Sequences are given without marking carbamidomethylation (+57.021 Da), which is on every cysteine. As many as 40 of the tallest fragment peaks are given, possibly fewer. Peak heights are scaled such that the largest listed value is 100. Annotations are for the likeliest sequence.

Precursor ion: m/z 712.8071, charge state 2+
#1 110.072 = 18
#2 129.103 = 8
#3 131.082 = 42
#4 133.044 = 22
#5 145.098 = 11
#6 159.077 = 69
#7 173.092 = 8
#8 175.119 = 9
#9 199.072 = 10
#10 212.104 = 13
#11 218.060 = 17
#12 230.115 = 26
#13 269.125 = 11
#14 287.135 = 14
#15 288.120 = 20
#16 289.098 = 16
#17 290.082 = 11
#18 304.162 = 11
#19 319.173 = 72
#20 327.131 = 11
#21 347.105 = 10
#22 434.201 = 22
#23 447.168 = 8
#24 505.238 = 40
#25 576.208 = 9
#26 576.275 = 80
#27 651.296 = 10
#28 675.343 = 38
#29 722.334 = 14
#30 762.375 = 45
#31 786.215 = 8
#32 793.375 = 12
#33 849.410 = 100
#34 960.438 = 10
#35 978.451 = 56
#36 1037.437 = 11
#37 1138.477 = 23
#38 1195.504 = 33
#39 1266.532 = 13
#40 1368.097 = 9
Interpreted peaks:
* 175.119 = y1
* 319.173 = y3
* 434.201 = y4
* 505.238 = y5
* 576.275 = y6
* 675.343 = y7
* 762.375 = y8
* 849.410 = y9
* 978.451 = y10
* 1138.477 = y11
* 1195.504 = y12
* 1266.532 = y13
* 159.077 = b2
* 230.115 = b3
* 287.135 = b4
* 447.168 = b5
* 576.208 = b6
* 960.438 = y10-H2O
* 212.104 = b3-H2O
* 269.125 = b4-H2O
* 131.082 = a2
* 218.060 = internal GC
* 289.098 = internal AGC
* 290.082 = internal CE
* 347.105 = internal GCE
* 133.044 = imm(C(cam))
Top candidate: SAAGCESSVAADGSR
Confidence in the match: 99%
Could also be: nothing close
Chemical formula: C53H89N19O25S
Theoretical neutral mass: 1423.5998 Da
Taxon: Sparus aurata

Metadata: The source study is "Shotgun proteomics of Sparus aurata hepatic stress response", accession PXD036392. This one is from Sparus aurata. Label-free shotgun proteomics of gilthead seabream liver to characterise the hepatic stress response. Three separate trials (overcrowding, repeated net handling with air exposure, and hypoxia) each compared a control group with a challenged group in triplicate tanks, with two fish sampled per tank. Sample details: material: liver; trial: net handling; time: 45 days. The protease used was trypsin. The spectra were recorded on Q Exactive.